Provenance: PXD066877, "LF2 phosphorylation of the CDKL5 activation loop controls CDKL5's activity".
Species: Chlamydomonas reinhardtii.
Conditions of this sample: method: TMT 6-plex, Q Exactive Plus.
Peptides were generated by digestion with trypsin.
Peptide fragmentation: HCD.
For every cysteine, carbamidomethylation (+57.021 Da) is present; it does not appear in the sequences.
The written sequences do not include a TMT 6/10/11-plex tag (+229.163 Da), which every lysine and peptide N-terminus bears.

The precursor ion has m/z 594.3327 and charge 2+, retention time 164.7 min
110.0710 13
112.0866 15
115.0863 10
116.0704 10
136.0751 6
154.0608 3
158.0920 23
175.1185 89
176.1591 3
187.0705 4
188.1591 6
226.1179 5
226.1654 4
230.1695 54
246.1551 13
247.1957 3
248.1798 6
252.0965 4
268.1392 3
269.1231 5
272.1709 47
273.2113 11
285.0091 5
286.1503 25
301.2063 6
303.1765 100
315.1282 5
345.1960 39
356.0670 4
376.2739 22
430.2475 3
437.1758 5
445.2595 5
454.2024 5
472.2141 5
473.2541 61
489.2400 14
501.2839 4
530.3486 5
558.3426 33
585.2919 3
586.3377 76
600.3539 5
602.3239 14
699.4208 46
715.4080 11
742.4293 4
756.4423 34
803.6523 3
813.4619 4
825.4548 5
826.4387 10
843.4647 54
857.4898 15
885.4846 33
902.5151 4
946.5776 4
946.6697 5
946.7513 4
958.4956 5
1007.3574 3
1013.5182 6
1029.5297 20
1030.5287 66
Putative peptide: DQIIGEQR, very strong, 99%
Mods: only the fixed ones | Elemental formula: C47[13C]4H87N14[15N]O17 | Calculated mass: 1186.6509 Da | Precursor error: -0.0 ppm | Matched intensity: 69% | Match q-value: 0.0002 | From protein: Kinesin-like protein KIN-8B (CHLRE_13g602400v5, A0A2K3D1C7) | Organism: Chlamydomonas reinhardtii | Measured neutral mass: 1186.651 Da
Explained peaks: 112.0866 -> R-NH3 immonium, 158.0920 -> y(1)-NH3, 175.1185 -> y(1), 187.0705 -> GE internal, 230.1695 -> tag ion, 286.1503 -> y(2)-NH3, 303.1765 -> y(2), 315.1282 -> GEQ internal, 345.1960 -> b(1), 445.2595 -> a(2), 472.2141 -> y(4)-NH3, 473.2541 -> b(2), 489.2400 -> y(4), 558.3426 -> a(3), 585.2919 -> y(5)-NH3, 586.3377 -> b(3), 602.3239 -> y(5), 699.4208 -> b(4), 715.4080 -> y(6), 756.4423 -> b(5), 825.4548 -> y(7)-H2O, 826.4387 -> y(7)-NH3, 843.4647 -> y(7), 857.4898 -> a(6), 885.4846 -> b(6)